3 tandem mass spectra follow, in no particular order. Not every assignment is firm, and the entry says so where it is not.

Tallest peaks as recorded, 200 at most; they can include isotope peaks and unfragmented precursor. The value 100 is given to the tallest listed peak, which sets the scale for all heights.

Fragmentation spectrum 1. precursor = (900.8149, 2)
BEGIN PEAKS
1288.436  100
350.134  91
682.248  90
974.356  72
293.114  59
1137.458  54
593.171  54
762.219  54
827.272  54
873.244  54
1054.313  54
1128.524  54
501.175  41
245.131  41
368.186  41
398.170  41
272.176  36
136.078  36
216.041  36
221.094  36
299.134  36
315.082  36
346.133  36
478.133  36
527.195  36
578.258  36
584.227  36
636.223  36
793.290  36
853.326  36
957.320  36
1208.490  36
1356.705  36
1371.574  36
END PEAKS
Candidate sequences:
- YGEYAY(ph)YEYEY(ph)K [0.65]
- YGEYAY(ph)YEY(ph)EYK [0.20]
- anything else [0.15]
What each peak is for the first candidate: y4 (682.248) | y6 (974.356) | y8 (1288.436) | b2 (221.094) | b3 (350.134) | b5 (584.227) | b6 (827.272) | y3-H2O (501.175) | y5-H2O (793.290) | y6-NH3 (957.320) | imm. Y (136.078) | imm. Y(ph) (216.041)

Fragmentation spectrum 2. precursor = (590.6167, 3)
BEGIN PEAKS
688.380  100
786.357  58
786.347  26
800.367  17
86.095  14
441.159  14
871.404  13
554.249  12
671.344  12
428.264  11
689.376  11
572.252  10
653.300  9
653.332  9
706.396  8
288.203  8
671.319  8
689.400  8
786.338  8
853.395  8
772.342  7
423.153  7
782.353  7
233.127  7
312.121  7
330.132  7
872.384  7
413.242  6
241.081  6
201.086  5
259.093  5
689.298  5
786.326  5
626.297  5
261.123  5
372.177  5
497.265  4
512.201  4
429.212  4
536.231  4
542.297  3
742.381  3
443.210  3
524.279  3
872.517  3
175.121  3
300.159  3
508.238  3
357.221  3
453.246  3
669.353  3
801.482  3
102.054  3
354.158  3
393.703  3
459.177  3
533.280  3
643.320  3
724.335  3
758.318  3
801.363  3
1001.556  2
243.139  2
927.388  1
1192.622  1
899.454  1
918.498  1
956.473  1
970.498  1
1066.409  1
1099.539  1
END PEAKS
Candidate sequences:
- EAEELVEAIPYAS(ph)LR [0.99]
Calculated mass: 1768.8284 Da
Bond coverage: 11 of 14
What each peak is: y1 (175.121) | y2 (288.203) | y5 (689.298) | y6 (786.357) | y7 (899.454) | y9 (1099.539) | b2 (201.086) | b3 (330.132) | b4 (459.177) | b5 (572.252) | b6 (671.319) | b7 (800.367) | b8 (871.404) | y3-H3PO4 (357.221) | y4-H3PO4 (428.264) | y6-H3PO4 (688.380) | y9-H3PO4 (1001.556) | b3-H2O (312.121) | b4-H2O (441.159) | b5-H2O (554.249) | b7-H2O (782.353) | b8-H2O (853.395) | a1 (102.054) | int(PY-CO) (233.127) | int(EE-H2O) (241.081) | int(EE) (259.093) | int(PY) (261.123) | int(EEL) (372.177) | int(LVEA) (413.242) | imm. L/I (86.095) | b7 isotope (801.363)

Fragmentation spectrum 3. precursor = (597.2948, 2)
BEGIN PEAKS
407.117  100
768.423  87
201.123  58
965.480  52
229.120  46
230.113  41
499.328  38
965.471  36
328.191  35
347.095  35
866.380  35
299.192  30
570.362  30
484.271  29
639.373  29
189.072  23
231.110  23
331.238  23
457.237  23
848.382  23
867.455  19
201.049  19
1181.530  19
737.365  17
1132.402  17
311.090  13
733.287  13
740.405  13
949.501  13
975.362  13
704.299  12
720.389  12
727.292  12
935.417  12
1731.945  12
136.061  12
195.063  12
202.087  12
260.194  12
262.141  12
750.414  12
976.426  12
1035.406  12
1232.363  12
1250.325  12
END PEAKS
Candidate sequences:
- DLVES(ph)APAALK [0.99]
Calculated mass: 1192.5741 Da
Bond coverage: 7 of 10
Taxon: Klebsiella pneumoniae
What each peak is: y2 (260.194) | y3 (331.238) | y5 (499.328) | y6 (570.362) | y7 (737.365) | y9 (965.471) | b2 (229.120) | b3 (328.191) | b4 (457.237) | y7-H3PO4 (639.373) | y8-H3PO4 (768.423) | y8-H2O (848.382) | b10-H3PO4 (949.501) | a2 (201.123)

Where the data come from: Derived from Klebsiella pneumoniae. Phosphoproteomics of bacteria using a phosphopeptide enrichment protocol designed to identify over 1000 phosphopeptides from a single bacterial sample, used to define serine/threonine phosphorylation motifs. Cleaved with trypsin. Instrument used: TripleTOF 5600.